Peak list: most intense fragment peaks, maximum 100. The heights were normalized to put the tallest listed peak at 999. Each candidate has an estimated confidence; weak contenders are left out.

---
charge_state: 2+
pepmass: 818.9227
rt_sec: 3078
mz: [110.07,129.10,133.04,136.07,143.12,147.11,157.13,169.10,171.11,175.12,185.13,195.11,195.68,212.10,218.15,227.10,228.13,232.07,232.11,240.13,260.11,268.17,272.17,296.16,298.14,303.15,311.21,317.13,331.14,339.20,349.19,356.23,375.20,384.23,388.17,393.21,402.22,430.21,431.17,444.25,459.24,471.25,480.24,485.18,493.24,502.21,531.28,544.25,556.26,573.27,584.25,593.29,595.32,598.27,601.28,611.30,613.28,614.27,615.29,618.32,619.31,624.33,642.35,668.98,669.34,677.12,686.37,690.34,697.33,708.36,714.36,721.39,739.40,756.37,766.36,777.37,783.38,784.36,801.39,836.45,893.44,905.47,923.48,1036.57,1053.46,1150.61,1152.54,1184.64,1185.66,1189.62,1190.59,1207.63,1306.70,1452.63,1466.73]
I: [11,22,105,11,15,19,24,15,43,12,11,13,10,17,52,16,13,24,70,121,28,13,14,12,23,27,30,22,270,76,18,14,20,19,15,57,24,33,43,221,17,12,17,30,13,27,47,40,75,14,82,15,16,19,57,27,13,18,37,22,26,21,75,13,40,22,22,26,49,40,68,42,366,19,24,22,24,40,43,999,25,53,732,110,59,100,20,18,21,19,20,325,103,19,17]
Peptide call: VAC[Carbamidomethyl]VGNISPPPTPEAK [confident]
Mods: carbamidomethylation on C3; Calculated monoisotopic mass: 1635.8290 Da; Precursor mass error: +1.1 ppm; Cleavages seen: 12 of 15; Protein: Transmembrane protein (TGME49_226580, S8G616); Location: 294-309; Organism: Toxoplasma gondii
Explained peaks: y8+ (836.45) | y9+ (923.48) | y7+ (739.40) | y12+ (1207.63) | b3+ (331.14) | y4+ (444.25) | y10+ (1036.57) | imm(C(cam)) (133.04) | y13+ (1306.70) | y11+ (1150.61) | b6-NH3+ (584.25) | y6+ (642.35) | int. C[Carbamidomethyl]V-CO (232.11) | b7+ (714.36) | b6+ (601.28) | int. PPPT (393.21) | y9-H2O+ (905.47) | y2+ (218.15) | b7-NH3+ (697.33) | b2+ (171.11) | b8+ (801.39) | int. C[Carbamidomethyl]VGN (431.17) | y7-H2O+ (721.39) | b8-NH3+ (784.36) | b4+ (430.21) | int. C[Carbamidomethyl]V (260.11) | a3+ (303.15) | int. PPPTPE (619.31) | a4+ (402.22) | int. AC[Carbamidomethyl] (232.07) | b8-H2O+ (783.38) | int. PEA (298.14) | int. C[Carbamidomethyl]VG (317.13) | y1-H2O+ (129.10) | y12-H2O+ (1189.62) | int. VGNI (384.23) | y1+ (147.11) | y14+ (1466.73) | int. PE (227.10) | y12-H2O++ (595.32) | int. PPTPEA (593.29) | int. AC[Carbamidomethyl]VG (388.17) | a2+ (143.12) | int. NI (228.13) | int. PP (195.11) | int. PPT (296.16)

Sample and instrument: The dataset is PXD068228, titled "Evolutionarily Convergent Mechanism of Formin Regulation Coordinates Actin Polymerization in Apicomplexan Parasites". Organism of origin: Toxoplasma gondii ME49. The sample: strain: ME49; extract: in-gel tryptic digest. Cleaved with trypsin. Instrument = Orbitrap Eclipse.